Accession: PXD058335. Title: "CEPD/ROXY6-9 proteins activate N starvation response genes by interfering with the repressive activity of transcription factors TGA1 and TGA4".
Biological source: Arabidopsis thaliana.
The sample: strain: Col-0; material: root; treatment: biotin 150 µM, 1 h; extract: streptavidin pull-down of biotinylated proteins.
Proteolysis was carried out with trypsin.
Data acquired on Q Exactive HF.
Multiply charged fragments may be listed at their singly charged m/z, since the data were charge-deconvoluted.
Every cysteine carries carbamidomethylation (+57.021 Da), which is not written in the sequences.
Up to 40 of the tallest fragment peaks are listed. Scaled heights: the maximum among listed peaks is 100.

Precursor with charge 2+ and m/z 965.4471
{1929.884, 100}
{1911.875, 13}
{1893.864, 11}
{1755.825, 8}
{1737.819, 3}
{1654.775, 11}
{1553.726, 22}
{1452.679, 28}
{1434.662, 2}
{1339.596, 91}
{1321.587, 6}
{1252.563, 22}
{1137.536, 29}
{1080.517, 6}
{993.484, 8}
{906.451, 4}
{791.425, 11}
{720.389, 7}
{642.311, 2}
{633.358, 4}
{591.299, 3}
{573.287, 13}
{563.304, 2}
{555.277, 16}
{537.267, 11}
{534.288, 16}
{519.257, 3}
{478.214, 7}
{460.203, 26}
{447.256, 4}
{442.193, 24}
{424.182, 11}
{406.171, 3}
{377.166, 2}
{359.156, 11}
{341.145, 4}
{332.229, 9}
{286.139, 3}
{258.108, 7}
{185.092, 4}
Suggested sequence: SSTTTISDGSSDASVSDGKK
Probability correct: 0.99
Theoretical neutral mass: 1928.8811 Da | Intensity explained: 81% | Bond coverage: 16 of 19 | Observed mass: 1928.880 Da | Residues the ladder does not order: G18-K20
Assigned peaks:
258.11  b3-H2O
332.23  y3
359.16  b4-H2O
377.17  b4
447.26  y4
460.20  b5-H2O
478.21  b5
534.29  y5
563.30  a6
573.29  b6-H2O
591.30  b6
633.36  y6
720.39  y7
791.43  y8
906.45  y9
993.48  y10
1080.52  y11
1137.54  y12
1252.56  y13
1321.59  y14-H2O
1339.60  y14
1434.66  y15-H2O
1452.68  y15
1553.73  y16
1654.78  y17
1737.82  y18-H2O
1755.83  y18
1929.88  parent